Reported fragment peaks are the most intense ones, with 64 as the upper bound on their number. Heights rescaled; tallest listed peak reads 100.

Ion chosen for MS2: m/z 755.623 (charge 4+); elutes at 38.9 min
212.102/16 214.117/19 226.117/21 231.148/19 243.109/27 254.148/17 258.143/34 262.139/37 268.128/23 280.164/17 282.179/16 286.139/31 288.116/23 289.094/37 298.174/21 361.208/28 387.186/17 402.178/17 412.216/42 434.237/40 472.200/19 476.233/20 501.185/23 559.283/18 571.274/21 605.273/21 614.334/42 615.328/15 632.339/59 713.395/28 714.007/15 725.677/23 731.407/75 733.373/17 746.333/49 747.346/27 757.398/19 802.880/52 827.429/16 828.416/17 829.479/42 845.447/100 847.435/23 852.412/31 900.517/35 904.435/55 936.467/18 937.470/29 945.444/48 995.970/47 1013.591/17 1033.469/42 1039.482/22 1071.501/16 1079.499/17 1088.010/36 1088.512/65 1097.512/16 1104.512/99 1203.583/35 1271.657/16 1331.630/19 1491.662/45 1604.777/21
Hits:
1. [Carbamidomethyl]-KTFPTVNPSTGEVIC[Carbamidomethyl]QVAEGNKEDVDK | 70%
Explained peaks: 212.102 [internal NP]; 214.117 [internal VN]; 258.143 [internal KE]; 262.139 [y2]; 268.128 [internal PST-H2O]; 280.164 [internal PTV-H2O]; 286.139 [internal PST]; 288.116 [internal TGE]; 289.094 [internal C[Carbamidomethyl]Q]; 298.174 [internal PTV]; 361.208 [y3]; 387.186 [internal TGEV]; 402.178 [internal IC[Carbamidomethyl]Q]; 412.216 [internal PTVN]; 434.237 [b3]; 472.200 [internal PSTGE]; 476.233 [y4]; 571.274 [internal PSTGEV]; 605.273 [y5]; 614.334 [b5-H2O]; 632.339 [b5]; 713.395 [b6-H2O]; 725.677 [y20+++]; 731.407 [b6]; 733.373 [y6]; 746.333 [y13++]; 802.880 [y14++]; 827.429 [b7-H2O]; 828.416 [b7-NH3]; 845.447 [b7]; 852.412 [y15++]; 904.435 [y8]; 945.444 [y17++]; 995.970 [y18++]; 1033.469 [y9]; 1039.482 [y19++]; 1079.499 [y20-NH3++]; 1088.010 [y20++]; 1088.512 [y20++ isotope]; 1104.512 [y10]; 1203.583 [y11]; 1331.630 [y12]; 1491.662 [y13]

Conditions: Runs compare knockout and wild-type samples across two acquisition batches. The later batch pairs liver and lung samples from individual knockout and wild-type animals; the earlier batch splits samples into H and L groups. Recorded for this sample: material: liver. Proteins were digested with trypsin. Fragmentation = HCD.